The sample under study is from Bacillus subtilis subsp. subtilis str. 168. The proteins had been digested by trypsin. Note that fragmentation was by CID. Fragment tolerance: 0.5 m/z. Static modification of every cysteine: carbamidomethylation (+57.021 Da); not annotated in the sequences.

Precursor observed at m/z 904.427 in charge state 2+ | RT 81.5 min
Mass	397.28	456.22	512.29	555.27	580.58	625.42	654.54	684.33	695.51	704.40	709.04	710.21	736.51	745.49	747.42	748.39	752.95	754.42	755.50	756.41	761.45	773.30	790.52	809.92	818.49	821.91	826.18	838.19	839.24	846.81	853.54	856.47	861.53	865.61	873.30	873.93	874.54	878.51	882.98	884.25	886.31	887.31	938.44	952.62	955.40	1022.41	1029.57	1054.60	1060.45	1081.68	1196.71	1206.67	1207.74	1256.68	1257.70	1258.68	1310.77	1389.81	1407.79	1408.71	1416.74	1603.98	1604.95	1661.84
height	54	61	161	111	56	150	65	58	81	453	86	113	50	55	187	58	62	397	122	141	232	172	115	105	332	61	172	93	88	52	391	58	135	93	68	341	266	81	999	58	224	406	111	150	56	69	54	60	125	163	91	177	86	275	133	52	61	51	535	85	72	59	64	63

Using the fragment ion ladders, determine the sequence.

Precursor m/z 904.427, charge 2+, neutral mass 1806.839 Da.

y series | from C-terminus | start H2O + H+ (19.018):
y(n) 397.28: +378.26 = a gap of unknown composition
y(n) 512.29: +115.01 = D
y(n) 625.42: +113.13 = L/I
y(n) 754.42: +129.00 = E
y(n) 853.54: +99.12 = V
y(n) 952.62: +99.08 = V
y(n) 1081.68: +129.06 = E
y(n) 1196.71: +115.03 = D
y(n) 1310.77: +114.06 = N
y(n) 1407.79: +97.02 = P
MH+ exceeds the last y ion by 400.06, corresponding to a gap of unknown composition

b ions read from the N-terminal end; the starting point is a proton (1.007):
b(n) 856.47: +855.46 = a gap of unknown composition
b(n) 955.40: +98.93 = V
b(n) 1054.60: +99.20 = V
b(n) 1661.84: +607.24 = a gap of unknown composition
From the end of the b ladder to the whole peptide (MH+, less water): 128.00 = K/Q

Given the precursor mass, the b ion at 1661.84 and the y ion at 397.28 break bonds that are 250.27 apart: a mass that would fit H + L/I, or S + Y

Together the steps give [400.06 Da]PNDEVVELD[250.27 Da](K/Q), with each open stretch written as its mass. L stands for leucine or isoleucine, which have the same mass.

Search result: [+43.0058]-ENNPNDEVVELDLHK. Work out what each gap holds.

The gap of 400.06 is [+43.0058]-ENN, calculated 400.134.
The gap of 250.27 is LH, calculated 250.143.
Its calculated mass is 1806.838 Da, and the precursor gives 1806.839.

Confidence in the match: 85%
Fragment assignments:
397.28,y3
512.29,y4
625.42,y5
695.51,y12-H2O++
704.40,y12++
710.21,b6-NH3
736.51,y6-H2O
754.42,y6
755.50,y6 isotope
761.45,y13++
818.49,y14++
853.54,y7
856.47,b7
938.44,b8-NH3
952.62,y8
955.40,b8
1054.60,b9
1081.68,y9
1196.71,y10
1310.77,y11
1389.81,y12-H2O
1407.79,y12
1408.71,y12 isotope
1661.84,b14